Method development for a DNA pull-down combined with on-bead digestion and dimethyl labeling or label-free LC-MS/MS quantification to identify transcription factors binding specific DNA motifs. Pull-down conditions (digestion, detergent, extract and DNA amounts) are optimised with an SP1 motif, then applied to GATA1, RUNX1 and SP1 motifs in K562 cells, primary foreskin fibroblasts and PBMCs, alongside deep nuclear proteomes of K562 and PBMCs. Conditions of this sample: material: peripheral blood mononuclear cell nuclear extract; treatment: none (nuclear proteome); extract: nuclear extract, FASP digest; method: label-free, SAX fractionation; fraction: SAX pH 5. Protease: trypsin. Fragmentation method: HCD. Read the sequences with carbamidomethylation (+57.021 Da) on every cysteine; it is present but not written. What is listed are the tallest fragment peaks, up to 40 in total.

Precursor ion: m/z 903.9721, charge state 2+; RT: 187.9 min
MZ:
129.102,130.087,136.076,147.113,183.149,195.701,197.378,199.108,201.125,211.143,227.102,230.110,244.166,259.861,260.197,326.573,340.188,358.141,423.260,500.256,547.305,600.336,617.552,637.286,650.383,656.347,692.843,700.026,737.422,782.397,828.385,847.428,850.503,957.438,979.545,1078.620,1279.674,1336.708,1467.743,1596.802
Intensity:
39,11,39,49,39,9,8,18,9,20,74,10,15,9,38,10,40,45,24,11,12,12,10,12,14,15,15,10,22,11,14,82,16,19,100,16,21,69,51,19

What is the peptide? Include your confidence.
1) LPEMGSNVELSNLYLK 99%

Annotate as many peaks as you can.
[(147.11, "y1"), (260.20, "y2"), (423.26, "y3"), (650.38, "y5"), (737.42, "y6"), (850.50, "y7"), (979.55, "y8"), (1078.62, "y9"), (1279.67, "y11"), (1336.71, "y12"), (1467.74, "y13"), (1596.80, "y14"), (847.43, "y15(2+)"), (211.14, "b2"), (340.19, "b3"), (828.39, "b8"), (957.44, "b9"), (129.10, "y1-H2O"), (130.09, "y1-NH3"), (183.15, "a2"), (199.11, "PE-CO internal"), (201.13, "LS internal"), (227.10, "PE internal"), (358.14, "PEM internal"), (136.08, "immonium Y")]

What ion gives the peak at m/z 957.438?
It is b9 at m/z 957.438: the first 9 residues (LPEMGSNVE), charge 1+.

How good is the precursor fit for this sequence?
Referenced to the computed m/z of 903.9689, the error is +3.5 ppm.